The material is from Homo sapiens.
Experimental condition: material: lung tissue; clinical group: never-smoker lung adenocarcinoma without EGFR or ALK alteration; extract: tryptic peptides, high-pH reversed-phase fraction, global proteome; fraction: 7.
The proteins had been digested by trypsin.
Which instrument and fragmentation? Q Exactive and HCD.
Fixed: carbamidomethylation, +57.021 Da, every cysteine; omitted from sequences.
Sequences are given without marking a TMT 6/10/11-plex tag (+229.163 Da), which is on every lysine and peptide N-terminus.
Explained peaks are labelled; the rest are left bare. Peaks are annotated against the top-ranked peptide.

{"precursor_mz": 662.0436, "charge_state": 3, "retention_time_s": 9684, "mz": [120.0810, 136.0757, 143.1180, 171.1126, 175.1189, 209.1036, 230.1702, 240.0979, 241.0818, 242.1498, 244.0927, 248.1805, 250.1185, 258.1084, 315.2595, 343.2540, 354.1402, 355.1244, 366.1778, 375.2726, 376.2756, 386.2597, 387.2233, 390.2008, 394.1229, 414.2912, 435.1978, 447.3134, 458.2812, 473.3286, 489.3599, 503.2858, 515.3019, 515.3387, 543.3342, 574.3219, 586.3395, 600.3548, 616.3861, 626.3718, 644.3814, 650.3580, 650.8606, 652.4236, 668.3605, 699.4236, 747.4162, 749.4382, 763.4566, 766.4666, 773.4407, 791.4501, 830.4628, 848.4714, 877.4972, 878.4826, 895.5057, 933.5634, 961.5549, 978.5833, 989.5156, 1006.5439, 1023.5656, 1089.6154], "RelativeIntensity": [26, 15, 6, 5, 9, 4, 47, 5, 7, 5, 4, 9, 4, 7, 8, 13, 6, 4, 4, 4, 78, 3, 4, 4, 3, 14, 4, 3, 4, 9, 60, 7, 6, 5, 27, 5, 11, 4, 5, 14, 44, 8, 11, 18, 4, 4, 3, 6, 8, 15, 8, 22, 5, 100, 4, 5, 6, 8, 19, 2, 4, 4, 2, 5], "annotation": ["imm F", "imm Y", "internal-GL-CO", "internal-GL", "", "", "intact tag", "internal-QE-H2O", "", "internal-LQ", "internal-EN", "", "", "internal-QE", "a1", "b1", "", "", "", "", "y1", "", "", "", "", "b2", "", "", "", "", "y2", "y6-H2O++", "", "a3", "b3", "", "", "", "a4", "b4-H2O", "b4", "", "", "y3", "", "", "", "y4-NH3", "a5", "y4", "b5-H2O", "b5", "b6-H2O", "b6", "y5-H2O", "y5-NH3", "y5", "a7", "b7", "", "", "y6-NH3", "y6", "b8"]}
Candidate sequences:
1. IAETFGLQENYIK, 99%
Elemental formula: C86[13C]8H148N18[15N]2O26
Calculated monoisotopic mass: 1983.1083 Da
Precursor error: +0.4 ppm
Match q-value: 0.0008
Source protein: NEDD8 ultimate buster 1 (NUB1, Q9Y5A7)
Protein's organism: Homo sapiens